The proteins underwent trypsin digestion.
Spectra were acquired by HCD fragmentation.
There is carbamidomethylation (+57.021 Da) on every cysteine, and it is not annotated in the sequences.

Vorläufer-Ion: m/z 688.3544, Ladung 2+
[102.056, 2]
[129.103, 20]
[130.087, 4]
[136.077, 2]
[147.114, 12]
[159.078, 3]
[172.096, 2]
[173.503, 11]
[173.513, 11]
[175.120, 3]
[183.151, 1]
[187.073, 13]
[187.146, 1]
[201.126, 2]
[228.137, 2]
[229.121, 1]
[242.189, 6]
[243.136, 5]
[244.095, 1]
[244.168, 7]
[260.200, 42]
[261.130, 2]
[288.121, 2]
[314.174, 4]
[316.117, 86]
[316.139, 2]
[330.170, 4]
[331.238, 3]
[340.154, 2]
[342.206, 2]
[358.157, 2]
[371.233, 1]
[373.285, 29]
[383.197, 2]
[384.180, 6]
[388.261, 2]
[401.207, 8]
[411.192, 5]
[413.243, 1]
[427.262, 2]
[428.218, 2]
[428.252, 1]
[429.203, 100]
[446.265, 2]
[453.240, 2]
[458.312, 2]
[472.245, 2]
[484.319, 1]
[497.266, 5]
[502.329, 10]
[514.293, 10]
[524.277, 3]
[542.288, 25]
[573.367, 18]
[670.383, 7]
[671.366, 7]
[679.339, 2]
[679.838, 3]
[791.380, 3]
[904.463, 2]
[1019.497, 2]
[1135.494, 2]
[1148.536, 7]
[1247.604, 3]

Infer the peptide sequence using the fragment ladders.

Precursor at m/z 688.3544 and 2+, hence neutral mass 1374.694 Da.

For the y series, read from the C-terminus and start from water plus a proton (19.018):
y1 147.114: +128.096 = K
y2 260.200: +113.086 = L/I
y3 388.261: +128.061 = Q
y(n) 791.380: +403.119 = a gap that this step does not resolve
y(n) 904.463: +113.083 = L/I
y(n) 1019.497: +115.034 = D
y(n) 1148.536: +129.039 = E
y(n) 1247.604: +99.068 = V
MH+ - last y ion: 128.10 = K

Putting the steps together: KVEDL{403.119}QLK. This is not a full sequence. Leu and Ile weigh the same, so both are written L.

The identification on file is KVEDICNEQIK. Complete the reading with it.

C[Carbamidomethyl]NE accounts for the 403.119 gap (calc. 403.116).
Total: 1374.681 Da calculated, 1374.694 Da from the precursor.

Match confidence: 99%
Annotation: 102.056 (Imm-E), 129.103 (y1-H2O+), 130.087 (y1-NH3+), 147.114 (y1+), 242.189 (y2-H2O+), 260.200 (y2+), 371.233 (y3-NH3+), 388.261 (y3+), 472.245 (b4+), 679.838 (parent-NH3++), 791.380 (y6+), 904.463 (y7+), 1019.497 (y8+), 1148.536 (y9+), 1247.604 (y10+)